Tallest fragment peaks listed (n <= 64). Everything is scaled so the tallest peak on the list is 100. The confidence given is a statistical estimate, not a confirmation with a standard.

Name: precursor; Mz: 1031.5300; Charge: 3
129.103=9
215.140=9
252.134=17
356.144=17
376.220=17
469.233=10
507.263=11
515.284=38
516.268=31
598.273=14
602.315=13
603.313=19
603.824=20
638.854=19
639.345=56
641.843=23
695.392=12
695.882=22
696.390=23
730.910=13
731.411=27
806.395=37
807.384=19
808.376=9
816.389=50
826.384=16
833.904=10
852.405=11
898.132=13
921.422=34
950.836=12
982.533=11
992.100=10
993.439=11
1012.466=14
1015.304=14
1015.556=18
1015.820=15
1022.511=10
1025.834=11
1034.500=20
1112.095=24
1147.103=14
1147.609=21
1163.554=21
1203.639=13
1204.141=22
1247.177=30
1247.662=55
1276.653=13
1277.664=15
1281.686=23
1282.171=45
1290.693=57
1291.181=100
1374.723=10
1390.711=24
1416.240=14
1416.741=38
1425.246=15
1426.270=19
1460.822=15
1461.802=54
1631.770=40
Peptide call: KGPAPELQGVEVALAPEELELDPMAMTQK selected as M+1 (toss-up); else KGPAPELQ(deam)GVEVALAPEELELDPMAMTQK (toss-up)
From protein: Splicing factor 3B subunit 2 (SF3B2, Q13435)
Residues: 815-843
Organism: Homo sapiens
Peak assignments (first sequence): y1-H2O = 129.103, int PEE = 356.144, y3 = 376.220, int PEEL = 469.233, y4 = 507.263, int PEELE = 598.273, b13^2 = 638.854, b14^2 = 695.392, b15^2 = 730.910, b15^2 M+1 = 731.411, y7 = 806.395, y14-H2O^2 = 807.384, y14^2 = 816.389, y8 = 921.422, y9 = 1034.500, y10 = 1163.554, b15 = 1460.822, y14 = 1631.770

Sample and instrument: Source organism: Homo sapiens. Proteolysis was carried out with trypsin. Peptide fragmentation: HCD.